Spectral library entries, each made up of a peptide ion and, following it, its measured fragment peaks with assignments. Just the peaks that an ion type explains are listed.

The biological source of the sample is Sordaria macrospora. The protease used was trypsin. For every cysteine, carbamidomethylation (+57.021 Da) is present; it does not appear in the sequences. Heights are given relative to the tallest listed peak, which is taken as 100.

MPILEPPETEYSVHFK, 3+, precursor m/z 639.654
136.073 = 20 "imm(Y)"
147.112 = 4 "y1"
183.149 = 19 "internal PI-CO"
195.113 = 6 "internal PP"
199.108 = 3 "internal EP-CO"
199.180 = 6 "internal IL-CO"
201.105 = 7 "a2"
203.102 = 5 "internal ET-CO"
211.144 = 14 "internal PI"
227.102 = 10 "internal EP"
227.174 = 3 "internal IL"
229.100 = 7 "b2"
231.097 = 7 "internal ET"
243.133 = 3 "internal LE"
285.135 = 10 "internal HF"
294.179 = 19 "y2"
324.156 = 16 "internal EPP"
324.227 = 12 "internal PIL"
342.185 = 22 "b3"
431.239 = 24 "y3"
446.218 = 5 "y7-H2O^2"
453.270 = 22 "internal PILE"
455.267 = 10 "b4"
487.228 = 3 "internal YSVH"
530.304 = 8 "y4"
550.322 = 6 "internal PILEP"
554.244 = 7 "internal PPETE"
584.309 = 40 "b5"
617.339 = 34 "y5"
618.797 = 6 "y10^2"
658.317 = 10 "y11-H2O^2"
681.366 = 23 "b6"
780.402 = 52 "y6"
907.455 = 9 "b8"
909.439 = 22 "y7"
1008.496 = 4 "b9"
1010.495 = 29 "y8"
1121.521 = 8 "y9-H2O"
1139.519 = 8 "y9"
1236.584 = 12 "y10"
1315.618 = 4 "y11-H2O"
1333.638 = 100 "y11"
Posterior probability: 0.99

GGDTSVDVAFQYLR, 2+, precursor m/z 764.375
115.050 = 3 "b2"
120.081 = 1 "imm(F)"
159.112 = 1 "internal SV-CO"
171.076 = 4 "internal TS-H2O"
175.119 = 9 "y1"
187.108 = 2 "internal SV"
189.087 = 5 "internal TS"
199.072 = 1 "internal DT-H2O"
217.081 = 7 "internal DT"
230.077 = 7 "b3"
256.093 = 1 "internal GDT-H2O"
274.103 = 1 "internal GDT"
284.124 = 1 "internal SVD-H2O"
288.203 = 3 "y2"
302.134 = 1 "internal SVD"
313.114 = 4 "b4-H2O"
331.124 = 11 "b4"
400.146 = 9 "b5-H2O"
403.182 = 2 "internal DTSV"
418.155 = 6 "b5"
434.238 = 1 "y3-NH3"
451.264 = 8 "y3"
499.214 = 4 "b6-H2O"
517.228 = 1 "b6"
579.325 = 11 "y4"
614.241 = 4 "b7-H2O"
632.253 = 2 "b7"
713.306 = 2 "b8-H2O"
726.390 = 27 "y5"
731.318 = 1 "b8"
797.431 = 57 "y6"
896.497 = 37 "y7"
1011.524 = 100 "y8"
1110.593 = 44 "y9"
1197.625 = 35 "y10"
Posterior probability: 0.99